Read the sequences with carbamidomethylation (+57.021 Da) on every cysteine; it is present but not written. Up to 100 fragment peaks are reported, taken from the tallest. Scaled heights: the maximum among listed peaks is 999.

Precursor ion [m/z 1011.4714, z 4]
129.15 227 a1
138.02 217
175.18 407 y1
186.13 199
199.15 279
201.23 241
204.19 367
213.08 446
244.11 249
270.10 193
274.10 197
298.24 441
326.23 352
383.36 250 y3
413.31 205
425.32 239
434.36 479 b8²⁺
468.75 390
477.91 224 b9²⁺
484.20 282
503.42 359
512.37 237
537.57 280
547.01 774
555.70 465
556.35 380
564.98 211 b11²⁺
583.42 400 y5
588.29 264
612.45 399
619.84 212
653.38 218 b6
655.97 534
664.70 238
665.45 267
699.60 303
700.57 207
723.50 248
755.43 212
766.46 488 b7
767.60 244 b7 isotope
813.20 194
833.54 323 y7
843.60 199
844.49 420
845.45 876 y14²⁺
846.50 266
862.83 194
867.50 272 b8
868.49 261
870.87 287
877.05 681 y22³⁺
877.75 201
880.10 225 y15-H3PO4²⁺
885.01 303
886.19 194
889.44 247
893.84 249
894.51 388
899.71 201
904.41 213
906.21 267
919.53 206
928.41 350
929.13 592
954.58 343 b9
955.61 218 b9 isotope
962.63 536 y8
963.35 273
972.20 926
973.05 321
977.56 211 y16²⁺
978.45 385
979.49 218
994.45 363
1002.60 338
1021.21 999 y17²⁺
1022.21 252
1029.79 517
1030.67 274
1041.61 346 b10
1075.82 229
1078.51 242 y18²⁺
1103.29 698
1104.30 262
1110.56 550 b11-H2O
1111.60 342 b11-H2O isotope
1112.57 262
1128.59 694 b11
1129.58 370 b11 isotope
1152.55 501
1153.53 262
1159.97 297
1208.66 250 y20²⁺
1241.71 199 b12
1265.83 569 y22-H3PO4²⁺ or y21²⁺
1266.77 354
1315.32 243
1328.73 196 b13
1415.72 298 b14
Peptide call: RPPSQSLTSSSLSSPDIFDSPS[Phospho]PEEDKEEHISLAHR
Estimated confidence: fairly confident
Other candidates: n/a
Modified residues: phosphorylation on S22
Elemental formula: C168H265N48O66P
Precursor mass error: -0.7 ppm
Cleavages seen: 19 of 35
Protein: SH3 domain-containing kinase-binding protein 1 (SH3KBP1, Q96B97)
Precursor neutral mass: 4041.856 Da
Residues the ladder does not order: R1-S6, P15-D16, I17-F18, P21-S22, P23-E28, H30-I31, S32-L33, A34-H35

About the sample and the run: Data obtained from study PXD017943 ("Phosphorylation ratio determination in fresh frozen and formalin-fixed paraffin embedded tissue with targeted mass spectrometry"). The sample was prepared from Homo sapiens. Data were collected on Orbitrap Fusion Lumos. Fragments were measured at unit resolution, so match them within 0.5 m/z.